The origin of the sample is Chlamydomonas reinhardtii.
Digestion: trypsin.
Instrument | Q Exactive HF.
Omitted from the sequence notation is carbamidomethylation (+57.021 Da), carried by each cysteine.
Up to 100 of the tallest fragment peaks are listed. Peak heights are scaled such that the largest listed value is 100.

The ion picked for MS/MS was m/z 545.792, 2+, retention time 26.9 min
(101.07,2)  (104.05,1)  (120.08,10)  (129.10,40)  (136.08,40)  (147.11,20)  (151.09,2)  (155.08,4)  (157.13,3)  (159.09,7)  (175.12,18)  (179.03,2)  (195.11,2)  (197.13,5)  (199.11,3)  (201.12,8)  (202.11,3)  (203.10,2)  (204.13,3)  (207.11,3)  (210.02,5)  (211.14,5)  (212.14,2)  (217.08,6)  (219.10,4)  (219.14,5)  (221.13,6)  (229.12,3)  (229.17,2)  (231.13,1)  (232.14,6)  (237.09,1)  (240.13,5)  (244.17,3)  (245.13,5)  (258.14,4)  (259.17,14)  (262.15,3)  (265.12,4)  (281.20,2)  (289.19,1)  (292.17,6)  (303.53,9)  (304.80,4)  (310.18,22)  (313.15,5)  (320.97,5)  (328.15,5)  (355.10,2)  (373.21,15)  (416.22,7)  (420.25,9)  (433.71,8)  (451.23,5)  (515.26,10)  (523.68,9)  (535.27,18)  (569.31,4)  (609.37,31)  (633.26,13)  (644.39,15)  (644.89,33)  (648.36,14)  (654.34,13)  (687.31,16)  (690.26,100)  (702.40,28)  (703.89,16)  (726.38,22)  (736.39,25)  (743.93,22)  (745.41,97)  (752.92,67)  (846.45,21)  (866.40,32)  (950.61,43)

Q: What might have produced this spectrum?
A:
  FPTPLDATTK [99%]

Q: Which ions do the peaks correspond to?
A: 147.11 (y1); 420.25 (y4); 535.27 (y5); 648.36 (y6); 745.41 (y7); 373.21 (y7++); 846.45 (y8); 245.13 (b2); 129.10 (y1-H2O); 231.13 (y2-NH3); 120.08 (Imm-F)

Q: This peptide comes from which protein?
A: aspartate-semialdehyde dehydrogenase (CHLRE_09g389689v5, A8J173), residues 316 to 325.

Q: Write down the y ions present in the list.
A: y1, y4, y5, y6, y7 and y8.